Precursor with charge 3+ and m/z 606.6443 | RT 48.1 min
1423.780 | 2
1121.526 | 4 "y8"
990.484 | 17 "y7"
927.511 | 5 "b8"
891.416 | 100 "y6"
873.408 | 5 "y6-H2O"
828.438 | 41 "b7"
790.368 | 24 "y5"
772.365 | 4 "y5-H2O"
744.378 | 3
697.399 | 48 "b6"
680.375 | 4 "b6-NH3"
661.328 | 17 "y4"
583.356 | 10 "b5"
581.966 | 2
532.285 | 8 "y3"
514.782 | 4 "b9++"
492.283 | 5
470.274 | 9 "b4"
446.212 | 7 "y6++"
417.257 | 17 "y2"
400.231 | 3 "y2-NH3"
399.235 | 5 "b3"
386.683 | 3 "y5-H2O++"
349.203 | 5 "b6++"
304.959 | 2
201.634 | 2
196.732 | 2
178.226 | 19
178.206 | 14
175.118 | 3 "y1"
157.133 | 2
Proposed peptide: K[GG]GVAINMVTEEDK[GG]R
Match confidence: outside chance, 25%
Measured neutral mass: 1816.911 Da

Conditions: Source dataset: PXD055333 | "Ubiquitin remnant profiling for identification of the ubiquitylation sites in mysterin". The sample derives from Homo sapiens. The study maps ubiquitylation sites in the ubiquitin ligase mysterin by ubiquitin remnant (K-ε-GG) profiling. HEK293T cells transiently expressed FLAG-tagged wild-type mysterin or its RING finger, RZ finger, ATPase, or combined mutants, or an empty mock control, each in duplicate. Recorded for this sample: strain: HEK293T; material: cells; extract: K-ε-GG ubiquitin remnant peptide enrichment. Digest: trypsin. Mass spectrometer: Orbitrap Fusion Lumos. Fragmentation method: HCD.